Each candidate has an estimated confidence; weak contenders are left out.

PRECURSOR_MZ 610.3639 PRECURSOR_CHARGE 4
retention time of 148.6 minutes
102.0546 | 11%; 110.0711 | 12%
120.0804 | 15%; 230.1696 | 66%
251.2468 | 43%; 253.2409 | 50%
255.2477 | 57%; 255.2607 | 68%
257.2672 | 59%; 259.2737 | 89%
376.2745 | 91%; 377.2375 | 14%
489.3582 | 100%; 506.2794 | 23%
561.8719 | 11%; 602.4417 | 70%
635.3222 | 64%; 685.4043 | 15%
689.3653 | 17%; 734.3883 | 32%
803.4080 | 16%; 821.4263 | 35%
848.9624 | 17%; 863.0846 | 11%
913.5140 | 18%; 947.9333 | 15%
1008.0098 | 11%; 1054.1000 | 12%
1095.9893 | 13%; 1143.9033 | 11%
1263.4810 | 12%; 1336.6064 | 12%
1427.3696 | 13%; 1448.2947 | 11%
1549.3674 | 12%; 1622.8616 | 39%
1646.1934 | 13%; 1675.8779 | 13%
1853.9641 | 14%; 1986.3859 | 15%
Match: [+229.1629]-FEEVSITK[+229.1629]DDTLLIK[+229.1629]
How sure: 99%
Molecular formula: C103[13C]12H191N20[15N]3O33
Monoisotopic mass: 2437.4288 Da
Precursor error: -1.0 ppm
Matched intensity: 49%
Bonds covered: 9 of 14
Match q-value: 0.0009
Source protein: Chaperonin GroEL (MGAL_10B065034, A0A8B6GSX9)
Residues: 343-357
Taxon: Mytilus galloprovincialis
Labelled peaks: immonium E at 102.0546; immonium F at 120.0804; cleaved tag at 230.1696; y1 at 376.2745; b1 at 377.2375; y2 at 489.3582; b2 at 506.2794; y3 at 602.4417; b3 at 635.3222; int(TK[+229.1629]DD) at 689.3653; b4 at 734.3883; b5-H2O at 803.4080; b5 at 821.4263; b10 at 1622.8616

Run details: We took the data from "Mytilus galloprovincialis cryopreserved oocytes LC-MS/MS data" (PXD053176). Source species: Mytilus galloprovincialis. The sample: material: oocytes; multiplexed conditions: seawater control, DMSO 1.5 M, ethylene glycol 1.5 M, each cryoprotectant with flash freezing or monitored slow freezing; fraction: 5. Proteolysis: trypsin. The instrument used was LTQ Orbitrap Elite.